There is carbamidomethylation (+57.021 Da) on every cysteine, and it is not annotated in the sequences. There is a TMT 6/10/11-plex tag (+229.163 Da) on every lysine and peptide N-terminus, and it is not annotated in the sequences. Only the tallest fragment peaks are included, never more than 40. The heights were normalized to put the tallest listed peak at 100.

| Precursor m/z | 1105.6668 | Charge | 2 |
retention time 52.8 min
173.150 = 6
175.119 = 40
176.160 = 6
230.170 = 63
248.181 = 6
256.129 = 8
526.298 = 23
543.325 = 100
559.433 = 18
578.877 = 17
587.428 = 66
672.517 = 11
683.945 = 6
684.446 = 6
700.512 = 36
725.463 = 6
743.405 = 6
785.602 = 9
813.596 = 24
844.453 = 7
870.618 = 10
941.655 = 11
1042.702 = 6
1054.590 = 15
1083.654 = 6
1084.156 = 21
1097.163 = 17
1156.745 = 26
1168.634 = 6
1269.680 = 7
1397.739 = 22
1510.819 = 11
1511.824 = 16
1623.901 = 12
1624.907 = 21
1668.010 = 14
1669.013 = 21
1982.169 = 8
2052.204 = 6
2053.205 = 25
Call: KLIGATNPLTAEPGTIR
Confidence in the match: 0.99
Modifications: only the fixed ones; Chemical formula: C93[13C]8H174N24[15N]2O28; Theoretical neutral mass: 2209.3200 Da; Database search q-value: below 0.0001; Protein: Nucleoside diphosphate kinase (ndk, P50590); Protein positions: 86-102; Residues whose order the peaks leave open: P8-L9, A11-E12, P13-I16
Fragment annotation:
175.119 y1
543.325 y5
743.405 y7
844.453 y8
1054.590 y10
1168.634 y11
1269.680 y12
1397.739 y14
1510.819 y15
1623.901 y16
587.428 b1
700.512 b2
813.596 b3
870.618 b4
941.655 b5
1042.702 b6
1156.745 b7
683.945 b9^2+
1668.010 b12
526.298 y5-17
725.463 b10-18^2+
559.433 a1
672.517 a2
785.602 a3
1097.163 parent-17^2+
256.129 internal PGT
230.170 cleaved tag
684.446 b9^2+ isotope
1511.824 y15 isotope
1624.907 y16 isotope
1669.013 b12 isotope

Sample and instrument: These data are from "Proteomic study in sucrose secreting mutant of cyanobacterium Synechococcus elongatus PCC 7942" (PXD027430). Taxonomy: Synechococcus elongatus PCC 7942 = FACHB-805. Conditions of this sample: strain: PCC 7942. Protease used: trypsin. The data come from Q Exactive HF.